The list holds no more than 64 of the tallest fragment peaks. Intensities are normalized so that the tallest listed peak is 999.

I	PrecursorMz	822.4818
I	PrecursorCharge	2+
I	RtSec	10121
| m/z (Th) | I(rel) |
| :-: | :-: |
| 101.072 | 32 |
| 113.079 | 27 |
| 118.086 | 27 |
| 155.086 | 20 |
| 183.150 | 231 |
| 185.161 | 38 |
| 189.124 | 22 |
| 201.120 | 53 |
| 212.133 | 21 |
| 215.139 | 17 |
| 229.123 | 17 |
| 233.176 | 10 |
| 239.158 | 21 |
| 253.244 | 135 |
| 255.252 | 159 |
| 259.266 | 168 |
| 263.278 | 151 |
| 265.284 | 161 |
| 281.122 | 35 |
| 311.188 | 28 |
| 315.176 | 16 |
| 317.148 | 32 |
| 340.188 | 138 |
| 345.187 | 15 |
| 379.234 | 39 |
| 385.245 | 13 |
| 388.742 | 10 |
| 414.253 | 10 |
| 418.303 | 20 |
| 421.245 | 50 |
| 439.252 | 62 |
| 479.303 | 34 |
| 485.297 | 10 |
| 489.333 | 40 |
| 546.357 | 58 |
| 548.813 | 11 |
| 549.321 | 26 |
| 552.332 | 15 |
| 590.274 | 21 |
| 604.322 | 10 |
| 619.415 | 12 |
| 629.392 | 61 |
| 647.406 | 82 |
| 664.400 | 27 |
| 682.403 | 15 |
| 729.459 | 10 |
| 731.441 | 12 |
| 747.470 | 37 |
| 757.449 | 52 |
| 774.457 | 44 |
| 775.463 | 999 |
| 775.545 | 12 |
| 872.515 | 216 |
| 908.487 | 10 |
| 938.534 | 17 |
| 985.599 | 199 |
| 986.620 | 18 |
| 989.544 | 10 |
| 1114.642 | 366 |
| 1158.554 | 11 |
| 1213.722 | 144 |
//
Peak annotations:
101.072 imm. Q
118.086 y1
189.124 y2
340.188 int PLE
418.303 b1
439.252 int PLEV
489.333 b2
546.357 b3
629.392 b4-H2O
647.406 b4
747.470 a5
757.449 b5-H2O
775.463 b5
872.515 b6
985.599 b7
1114.642 b8
1213.722 b9
Proposed peptides:
- [TMTpro]-LAGTQPLEVLEAV, 0.99
Calculated mass: 1642.9466 Da; Precursor mass error: +1.5 ppm; Backbone bonds with an ion: 11 of 12; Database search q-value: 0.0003; Source protein: Ubiquitin-like modifier-activating enzyme 1 (Uba1, G3IBG3); Stretches of unproven order: L10-E11

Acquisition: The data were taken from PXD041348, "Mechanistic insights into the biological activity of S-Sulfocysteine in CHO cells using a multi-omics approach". The sample was prepared from Cricetulus griseus. Experimental condition: run type: fraction series; strain: CHO-K1 GS; material: cells; extract: tryptic peptides, high pH reversed-phase fraction; fraction: fraction 2. Proteins were proteolysed with trypsin. Recorded on timsTOF Pro.